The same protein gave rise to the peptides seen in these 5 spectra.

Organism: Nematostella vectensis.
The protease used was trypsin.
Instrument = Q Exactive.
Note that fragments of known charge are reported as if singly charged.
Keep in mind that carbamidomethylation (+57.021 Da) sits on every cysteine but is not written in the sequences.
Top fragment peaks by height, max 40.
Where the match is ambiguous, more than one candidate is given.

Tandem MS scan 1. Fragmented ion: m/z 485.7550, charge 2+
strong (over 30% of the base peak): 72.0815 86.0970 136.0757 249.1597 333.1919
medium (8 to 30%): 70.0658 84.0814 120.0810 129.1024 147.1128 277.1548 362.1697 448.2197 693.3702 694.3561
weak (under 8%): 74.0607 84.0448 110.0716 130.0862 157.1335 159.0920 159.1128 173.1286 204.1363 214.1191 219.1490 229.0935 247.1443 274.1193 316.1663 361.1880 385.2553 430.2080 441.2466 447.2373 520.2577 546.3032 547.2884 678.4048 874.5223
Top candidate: YIFVN(deam)WK
Est. probability: 0.98
Identified fragments: immonium Y 136.0757 | a2 249.1597 | immonium L/I 86.0970 | immonium V 72.0815 | y2 333.1919 | y5 694.3561 | immonium F 120.0810 | y1-18 129.1024 | b2 277.1548 | internal-FVN(deam) 362.1697 | y3 448.2197 | immonium K-17 84.0814 | y1 147.1128 | internal-FV 247.1443 | internal-FV-28 219.1490 | immonium W 159.0920 | y4 547.2884 | y1-17 130.0862 | y2-17 316.1663 | y3-18 430.2080

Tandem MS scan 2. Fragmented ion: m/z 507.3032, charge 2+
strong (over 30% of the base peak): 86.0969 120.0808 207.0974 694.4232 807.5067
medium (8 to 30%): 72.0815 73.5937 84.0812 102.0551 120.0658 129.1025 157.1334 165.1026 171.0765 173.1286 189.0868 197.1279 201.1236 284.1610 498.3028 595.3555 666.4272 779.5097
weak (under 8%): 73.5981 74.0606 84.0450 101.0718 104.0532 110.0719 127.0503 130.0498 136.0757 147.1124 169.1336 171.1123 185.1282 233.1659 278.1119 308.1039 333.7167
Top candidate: LREVPVLST
Est. probability: 0.99
Identified fragments: immonium L/I 86.0969 | b6 694.4232 | b7 807.5067 | y2 207.0974 | y2-18 189.0868 | y1 120.0658 | b5 595.3555 | a7 779.5097 | a6 666.4272 | immonium V 72.0815 | b4 498.3028 | internal-LS 201.1236 | y1-18 102.0551 | internal-LS-28 173.1286 | internal-VP 197.1279 | internal-VP-28 169.1336 | immonium T 74.0606 | immonium E-18 84.0450

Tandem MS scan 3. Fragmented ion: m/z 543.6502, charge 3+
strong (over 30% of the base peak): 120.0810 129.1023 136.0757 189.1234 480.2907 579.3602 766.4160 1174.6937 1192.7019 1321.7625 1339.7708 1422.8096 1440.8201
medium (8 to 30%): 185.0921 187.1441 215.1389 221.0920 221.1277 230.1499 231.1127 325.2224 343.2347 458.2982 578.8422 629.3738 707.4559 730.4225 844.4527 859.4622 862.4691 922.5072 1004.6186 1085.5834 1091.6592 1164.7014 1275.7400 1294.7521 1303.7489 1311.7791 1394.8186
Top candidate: TKLHVKPSISTFTLG
Est. probability: 0.99
Identified fragments: immonium F 120.0810 | b13-18 1422.8096 | b11 1192.7019 | b5 579.3602 | y2 189.1234 | b11-18 1174.6937 | b12 1339.7708 | b13 1440.8201 | b4 480.2907 | b12-18 1321.7625 | b9 1004.6186 | b2 230.1499 | a12 1311.7791 | internal-TL-28 187.1441 | b3 343.2347 | internal-TL 215.1389 | b10 1091.6592 | b6 707.4559 | a11 1164.7014 | internal-PS 185.0921 | b3-18 325.2224

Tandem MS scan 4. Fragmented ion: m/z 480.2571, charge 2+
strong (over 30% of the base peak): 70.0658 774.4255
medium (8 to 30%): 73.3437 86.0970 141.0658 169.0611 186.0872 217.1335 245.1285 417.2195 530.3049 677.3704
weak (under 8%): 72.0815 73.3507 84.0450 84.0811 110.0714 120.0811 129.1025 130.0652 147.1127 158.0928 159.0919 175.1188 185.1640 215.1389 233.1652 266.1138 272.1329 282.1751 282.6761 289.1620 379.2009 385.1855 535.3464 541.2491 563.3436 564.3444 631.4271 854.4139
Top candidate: ANPFLQNR
Est. probability: 0.99
Identified fragments: y6 774.4255 | immonium P 70.0658 | y4 530.3049 | y5 677.3704 | b2 186.0872 | internal-PF-28 217.1335 | immonium L/I 86.0970 | y3 417.2195 | b2-17 169.0611 | internal-PF 245.1285 | immonium F 120.0811 | y1 175.1188 | a2 158.0928 | y2 289.1620 | b3-17 266.1138 | y6-17^2 379.2009 | immonium Q-17 84.0450 | y2-17 272.1329

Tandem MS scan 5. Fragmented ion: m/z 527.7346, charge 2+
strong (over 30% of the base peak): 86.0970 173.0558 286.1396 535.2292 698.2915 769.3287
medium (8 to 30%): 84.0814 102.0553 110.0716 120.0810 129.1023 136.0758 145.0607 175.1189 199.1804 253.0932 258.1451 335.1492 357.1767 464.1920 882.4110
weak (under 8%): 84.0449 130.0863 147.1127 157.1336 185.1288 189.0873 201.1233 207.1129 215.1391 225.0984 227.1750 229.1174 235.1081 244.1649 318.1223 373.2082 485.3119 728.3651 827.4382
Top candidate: (carb)-ELAYAECR
Est. probability: 0.90
Identified fragments: b1 173.0558 | immonium L/I 86.0970 | b2 286.1396 | y5 698.2915 | y6 769.3287 | y4 535.2292 | a1 145.0607 | immonium E 102.0553 | y2 335.1492 | b3 357.1767 | immonium Y 136.0758 | y7 882.4110 | y1 175.1189 | a2 258.1451 | y3 464.1920 | immonium E-18 84.0449 | internal-AY-28 207.1129 | internal-LA 185.1288 | internal-LA-28 157.1336 | y2-17 318.1223 | internal-AY 235.1081

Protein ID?
Vitellogenin (NEMVEDRAFT_v1g205229, A7S177).

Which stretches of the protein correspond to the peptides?
YIFVNWK (301-307), TKLHVKPSISTFTLG (954-968), LREVPVLST (1092-1100), ELAYAECR (1314-1321), ANPFLQNR (1443-1450).

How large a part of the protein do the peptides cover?
Coverage: 47 of 1488 residues, 3%.